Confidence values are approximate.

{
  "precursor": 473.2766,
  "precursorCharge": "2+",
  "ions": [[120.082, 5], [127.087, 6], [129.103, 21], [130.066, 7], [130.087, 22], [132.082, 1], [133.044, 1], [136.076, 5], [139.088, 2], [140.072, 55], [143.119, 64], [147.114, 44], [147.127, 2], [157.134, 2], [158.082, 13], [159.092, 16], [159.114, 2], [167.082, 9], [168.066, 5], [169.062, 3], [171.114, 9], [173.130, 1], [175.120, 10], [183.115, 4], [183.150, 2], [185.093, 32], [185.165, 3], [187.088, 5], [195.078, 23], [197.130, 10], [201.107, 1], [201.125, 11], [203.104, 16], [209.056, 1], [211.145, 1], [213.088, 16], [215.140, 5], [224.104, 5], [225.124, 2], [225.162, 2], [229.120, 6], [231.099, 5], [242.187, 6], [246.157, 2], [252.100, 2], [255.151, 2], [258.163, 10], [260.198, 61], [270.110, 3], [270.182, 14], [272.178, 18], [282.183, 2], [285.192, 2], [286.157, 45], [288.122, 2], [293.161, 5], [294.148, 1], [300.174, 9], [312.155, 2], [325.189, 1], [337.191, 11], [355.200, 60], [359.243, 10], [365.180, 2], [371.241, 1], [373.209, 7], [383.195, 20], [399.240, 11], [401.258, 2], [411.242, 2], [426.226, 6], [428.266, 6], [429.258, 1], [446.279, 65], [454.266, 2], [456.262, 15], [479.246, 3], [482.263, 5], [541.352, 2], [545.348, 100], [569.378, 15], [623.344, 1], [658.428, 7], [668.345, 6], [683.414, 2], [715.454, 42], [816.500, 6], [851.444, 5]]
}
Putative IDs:
#1 ETGIVWLK	99%
Modified residues: none
Formula: C45H72N10O12
Monoisotopic mass: 944.5331 Da
Mass error: +5.8 ppm
Explained intensity: 63%
Cleavages seen: 7 of 7
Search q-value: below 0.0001
Precursor neutral mass: 944.539 Da
Order not fixed by the main ion series: none
Explained peaks: 147.114 y1, 260.198 y2, 446.279 y3, 545.348 y4, 658.428 y5, 715.454 y6, 816.500 y7, 231.099 b2, 288.122 b3, 129.103 y1-H2O, 130.087 y1-NH3, 242.187 y2-H2O, 428.266 y3-H2O, 429.258 y3-NH3, 213.088 b2-H2O, 270.110 b3-H2O, 383.195 b4-H2O, 482.263 b5-H2O, 668.345 b6-H2O, 203.104 a2, 143.119 int GI-CO, 171.114 int GI, 258.163 int VW-CO, 270.182 int GIV, 272.178 int WL-CO, 286.157 int VW, 300.174 int WL, 399.240 int IVW, 456.262 int GIVW, 159.092 immonium W

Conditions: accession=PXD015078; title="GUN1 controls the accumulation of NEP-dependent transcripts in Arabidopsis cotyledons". Origin (species): Arabidopsis thaliana. The sample: strain: Col-0; genotype: wild type; material: seedlings (cotyledons); treatment: lincomycin; time: 6 days after sowing; extract: soluble protein fraction. Digestion of the proteins employed trypsin. These spectra were measured on Q Exactive.